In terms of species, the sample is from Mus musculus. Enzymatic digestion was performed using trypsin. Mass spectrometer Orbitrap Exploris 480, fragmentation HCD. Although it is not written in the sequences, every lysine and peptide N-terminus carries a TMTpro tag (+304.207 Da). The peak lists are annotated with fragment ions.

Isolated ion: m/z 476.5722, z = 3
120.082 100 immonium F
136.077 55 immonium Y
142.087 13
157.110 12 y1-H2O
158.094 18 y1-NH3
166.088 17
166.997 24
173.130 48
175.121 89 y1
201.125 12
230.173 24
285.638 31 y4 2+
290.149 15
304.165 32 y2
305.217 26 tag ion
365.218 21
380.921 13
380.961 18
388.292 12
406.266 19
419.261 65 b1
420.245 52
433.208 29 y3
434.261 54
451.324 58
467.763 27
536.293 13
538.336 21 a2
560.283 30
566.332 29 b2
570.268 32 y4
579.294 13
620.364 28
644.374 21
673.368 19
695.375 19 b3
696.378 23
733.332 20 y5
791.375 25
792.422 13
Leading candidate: NFEYHEER (secure, 99%)
Mods: only the fixed ones | Calculated mass: 1426.6802 Da | Mass error: +10.2 ppm | Share of listed intensity explained: 49% | Bond coverage: 7 of 7 | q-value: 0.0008 | Stretches of unproven order: none